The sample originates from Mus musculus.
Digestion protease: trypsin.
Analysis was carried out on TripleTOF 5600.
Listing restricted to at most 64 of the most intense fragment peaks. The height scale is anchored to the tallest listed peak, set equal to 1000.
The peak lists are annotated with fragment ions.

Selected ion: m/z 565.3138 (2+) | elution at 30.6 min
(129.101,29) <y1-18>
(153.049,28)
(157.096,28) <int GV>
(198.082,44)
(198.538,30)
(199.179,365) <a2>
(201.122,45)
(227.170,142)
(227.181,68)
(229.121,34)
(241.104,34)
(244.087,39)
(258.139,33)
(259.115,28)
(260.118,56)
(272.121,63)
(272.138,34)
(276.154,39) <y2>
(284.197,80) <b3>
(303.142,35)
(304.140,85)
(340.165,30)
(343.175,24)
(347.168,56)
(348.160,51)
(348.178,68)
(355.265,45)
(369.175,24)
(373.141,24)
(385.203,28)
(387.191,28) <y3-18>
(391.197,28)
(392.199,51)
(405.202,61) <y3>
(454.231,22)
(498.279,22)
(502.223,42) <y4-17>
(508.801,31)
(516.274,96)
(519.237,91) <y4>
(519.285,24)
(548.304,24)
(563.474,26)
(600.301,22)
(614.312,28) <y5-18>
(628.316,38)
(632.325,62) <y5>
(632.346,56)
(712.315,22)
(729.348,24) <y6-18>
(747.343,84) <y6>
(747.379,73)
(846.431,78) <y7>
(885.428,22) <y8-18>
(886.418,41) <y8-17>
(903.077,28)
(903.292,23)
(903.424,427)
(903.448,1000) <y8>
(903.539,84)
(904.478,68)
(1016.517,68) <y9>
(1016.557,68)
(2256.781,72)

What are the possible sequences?
* IIGVDINEEK [0.99]

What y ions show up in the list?
y2, y3, y4, y5, y6, y7, y8 and y9.

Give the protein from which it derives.
Alcohol dehydrogenase 6B (class V) (Adh6b, A0A1D5RMB0), residues 227 to 236; it is shared, with other genes numbering 1.

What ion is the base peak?
m/z 903.448, ion y8, the last 8 residues (GVDINEEK), charge 1+.

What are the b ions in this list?
b3.